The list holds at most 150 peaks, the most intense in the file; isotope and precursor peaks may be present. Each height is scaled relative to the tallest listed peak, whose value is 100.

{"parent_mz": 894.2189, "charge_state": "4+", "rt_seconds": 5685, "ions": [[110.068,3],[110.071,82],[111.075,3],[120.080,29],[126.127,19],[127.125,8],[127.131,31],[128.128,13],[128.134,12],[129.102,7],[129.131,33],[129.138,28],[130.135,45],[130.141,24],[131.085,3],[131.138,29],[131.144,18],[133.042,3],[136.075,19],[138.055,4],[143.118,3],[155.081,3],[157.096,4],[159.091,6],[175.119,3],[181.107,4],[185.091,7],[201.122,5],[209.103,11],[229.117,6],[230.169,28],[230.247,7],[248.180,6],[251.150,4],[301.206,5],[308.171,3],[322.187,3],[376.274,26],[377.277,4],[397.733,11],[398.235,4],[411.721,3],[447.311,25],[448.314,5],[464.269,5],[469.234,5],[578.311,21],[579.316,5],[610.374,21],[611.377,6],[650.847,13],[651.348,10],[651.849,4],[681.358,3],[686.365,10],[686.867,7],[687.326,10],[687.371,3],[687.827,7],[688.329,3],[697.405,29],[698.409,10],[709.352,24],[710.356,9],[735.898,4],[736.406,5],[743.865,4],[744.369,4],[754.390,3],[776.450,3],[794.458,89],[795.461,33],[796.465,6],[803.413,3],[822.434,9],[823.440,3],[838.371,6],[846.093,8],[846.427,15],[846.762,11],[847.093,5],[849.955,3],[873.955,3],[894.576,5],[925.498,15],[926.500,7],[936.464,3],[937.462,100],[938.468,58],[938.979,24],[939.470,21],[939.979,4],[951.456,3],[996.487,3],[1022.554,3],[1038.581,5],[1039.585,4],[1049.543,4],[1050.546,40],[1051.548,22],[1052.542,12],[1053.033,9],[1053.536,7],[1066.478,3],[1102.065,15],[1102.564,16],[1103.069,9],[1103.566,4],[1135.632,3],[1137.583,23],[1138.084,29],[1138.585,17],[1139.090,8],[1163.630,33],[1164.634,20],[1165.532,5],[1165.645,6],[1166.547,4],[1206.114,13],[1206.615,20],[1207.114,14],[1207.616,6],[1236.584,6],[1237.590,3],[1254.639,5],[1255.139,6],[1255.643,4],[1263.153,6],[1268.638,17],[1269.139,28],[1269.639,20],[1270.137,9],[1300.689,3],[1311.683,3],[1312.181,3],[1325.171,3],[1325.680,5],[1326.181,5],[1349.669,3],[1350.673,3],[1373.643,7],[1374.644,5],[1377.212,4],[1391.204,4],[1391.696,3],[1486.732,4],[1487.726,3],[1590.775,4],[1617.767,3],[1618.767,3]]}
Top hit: [+229.1629]-AYNMLDIIHAVIDEREFFEIMPSYAK[+229.1629] (0.99)
Mods: a TMT 6/10/11-plex tag on the N-terminus and a TMT 6/10/11-plex tag on K26; Molecular formula: C159[13C]8H255N35[15N]2O45S2; Calculated mass: 3572.8453 Da; Precursor error: +0.3 ppm; Matched intensity: 85%; Cleavages seen: 20 of 25; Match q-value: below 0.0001; Protein: Propionyl-CoA carboxylase beta chain, mitochondrial (Pccb, Q99MN9); Observed mass: 3572.846 Da; Residues whose order the peaks leave open: I12-D13, R15-E19
Marked peaks: b6 937.462 | y5 794.458 | imm(H) 110.071 | b6+i 938.468 | reporter 130.135 | b7 1050.546 | reporter 129.131 | b8 1163.630 | y5+i 795.461 | reporter 127.131 | reporter 131.138 | y4 697.405 | y17²⁺+i 1138.084 | imm(F) 120.080 | cleaved tag 230.169 | reporter 129.138 | b19²⁺+i 1269.139 | y1 376.274 | y2 447.311 | reporter 130.141 | b4 709.352 | y17²⁺ 1137.583 | b7+i 1051.548 | b6+2i 939.470 | b3 578.311 | y3 610.374 | y18²⁺+i 1206.615 | b19²⁺+2i 1269.639 | b8+i 1164.634 | reporter 126.127 | imm(Y) 136.075 | reporter 131.144 | y17²⁺+2i 1138.585 | b19²⁺ 1268.638 | y16²⁺+i 1102.564 | y16²⁺ 1102.065 | y6 925.498 | b19³⁺+i 846.427 | y18²⁺+2i 1207.114 | reporter 128.128 | b9²⁺ 650.847 | y18²⁺ 1206.114 | reporter 128.134 | HA internal 209.103 | y5²⁺ 397.733 | b19³⁺+2i 846.762 | b9²⁺+i 651.348 | b10²⁺ 686.365 | y4+i 698.409 | y16²⁺+2i 1103.069 | b4+i 710.356 | b19²⁺+3i 1270.137 | b5 822.434 | b19³⁺ 846.093 | reporter 127.125 | y17²⁺+3i 1139.090 | y6+i 926.500 | b10²⁺+i 686.867 | PS internal 185.091 | LD internal 229.117 | y18²⁺+3i 1207.616 | b8+2i 1165.645 | y5+2i 796.465 | y3+i 611.377 | b19³⁺+3i 847.093 | b20²⁺+2i 1326.181 | b1 301.206 | b20²⁺+i 1325.680 | y7 1038.581 | b2 464.269 | y2+i 448.314 | b3+i 579.316 | b11²⁺+i 736.406 | LD-CO internal 201.122 | b9²⁺+2i 651.849 | HA-CO internal 181.107 | PS-CO internal 157.096 | b11²⁺ 735.898 | y5²⁺+i 398.235 | y1+i 377.277 | b25-H2O²⁺ 1590.775 | IH internal 251.150 | y16²⁺+3i 1103.566 | y7+i 1039.585 | HAV internal 308.171 | a4 681.358 | b20²⁺ 1325.171 | y12²⁺ 873.955 | a7 1022.554 | a8 1135.632 | imm(H)+i 111.075 | b13²⁺ 849.955 | y5-H2O 776.450 | b10²⁺+2i 687.371 | b5+i 823.440 | b9 1300.689 | IHA internal 322.187

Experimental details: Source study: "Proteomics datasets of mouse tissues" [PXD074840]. Sample organism: Mus musculus. Conditions of this sample: strain: C57BL/6N; sex: male and female mixed in TMT set. Proteins were subjected to digestion with trypsin. Instrument = Orbitrap Exploris 240; fragmentation = HCD.